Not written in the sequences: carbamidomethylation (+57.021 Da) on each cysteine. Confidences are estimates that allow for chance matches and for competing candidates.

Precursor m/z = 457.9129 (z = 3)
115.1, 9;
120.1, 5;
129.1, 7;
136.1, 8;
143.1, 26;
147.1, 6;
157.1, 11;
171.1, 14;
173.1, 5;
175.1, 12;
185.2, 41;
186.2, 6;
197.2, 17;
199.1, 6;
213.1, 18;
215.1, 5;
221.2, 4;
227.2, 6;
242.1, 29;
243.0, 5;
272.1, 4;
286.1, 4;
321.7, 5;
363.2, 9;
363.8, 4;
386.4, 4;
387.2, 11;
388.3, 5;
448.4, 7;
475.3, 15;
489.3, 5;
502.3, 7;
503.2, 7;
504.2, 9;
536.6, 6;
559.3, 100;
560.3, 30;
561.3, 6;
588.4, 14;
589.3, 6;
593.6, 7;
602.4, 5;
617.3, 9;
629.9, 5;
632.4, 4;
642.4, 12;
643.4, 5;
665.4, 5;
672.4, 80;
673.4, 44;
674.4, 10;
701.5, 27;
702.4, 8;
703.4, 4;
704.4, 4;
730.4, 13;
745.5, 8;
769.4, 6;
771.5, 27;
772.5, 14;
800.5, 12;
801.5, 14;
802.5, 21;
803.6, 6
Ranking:
1) AAEEEAAAGGKVLR [weak]
Fragment annotation:
115.1 → a2
143.1 → b2
157.1 → y1-H2O
175.1 → y1
272.1 → b3
363.2 → b8-H2O(2+)
386.4 → y8(2+)
387.2 → y3
672.4 → b7
673.4 → b7+i
771.5 → y8
772.5 → y8+i
800.5 → b9

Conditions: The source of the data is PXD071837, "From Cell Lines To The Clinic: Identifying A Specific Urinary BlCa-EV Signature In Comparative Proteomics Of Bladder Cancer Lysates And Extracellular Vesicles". Sample origin: Homo sapiens. enzyme=trypsin. Instrument: Orbitrap Eclipse; fragmentation: HCD. Fragment m/z values are accurate only to about 0.5.